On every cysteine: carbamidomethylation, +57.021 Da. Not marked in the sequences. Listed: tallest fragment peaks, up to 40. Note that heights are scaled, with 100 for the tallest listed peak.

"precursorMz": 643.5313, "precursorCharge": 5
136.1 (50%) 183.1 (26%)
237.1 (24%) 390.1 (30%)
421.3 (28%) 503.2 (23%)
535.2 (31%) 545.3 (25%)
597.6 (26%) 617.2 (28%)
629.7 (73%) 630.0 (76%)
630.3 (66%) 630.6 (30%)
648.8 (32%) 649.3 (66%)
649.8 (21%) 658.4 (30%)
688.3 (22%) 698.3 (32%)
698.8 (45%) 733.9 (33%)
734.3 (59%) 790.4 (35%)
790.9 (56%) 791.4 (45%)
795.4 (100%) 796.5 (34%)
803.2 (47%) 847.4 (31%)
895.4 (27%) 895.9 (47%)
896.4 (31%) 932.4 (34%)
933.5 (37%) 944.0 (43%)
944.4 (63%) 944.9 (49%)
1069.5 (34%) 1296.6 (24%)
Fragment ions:
545.3 y4
658.4 y5 +L
795.4 y6 +H
932.4 y7 +H
1069.5 y8 +H
535.2 y8^2
1296.6 y11 +GAV
648.8 y11^2
698.3 y12^2 +V
733.9 y13^2 +A
790.9 y14^2 +L
847.4 y15^2 +L
895.9 y16^2 +P
597.6 y16^3
944.4 y17^2 +P
630.0 y17^3
390.1 b4
503.2 b5 +I
617.2 b6 +N
688.3 b7 +A
803.2 b8 +D
136.1 imm Y
796.5 y6+i
Possible sequences:
1) CDGGINADFTYIPPLLAVGAVHHHLIQER: 99%
Chemical formula: C144H221N41O41S
Cleavages seen: 17 of 28
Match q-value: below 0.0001
Taxon: Trichodesmium erythraeum
Order taken from the database: C1-G4, F9-I12, G19-V21, I26-R29

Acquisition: Sample origin: Trichodesmium erythraeum IMS101. The sample: strain: IMS101. Peptides were generated by digestion with trypsin. Spectra were acquired on Orbitrap Fusion. Fragment masses are of low resolution, good to about 0.5 m/z.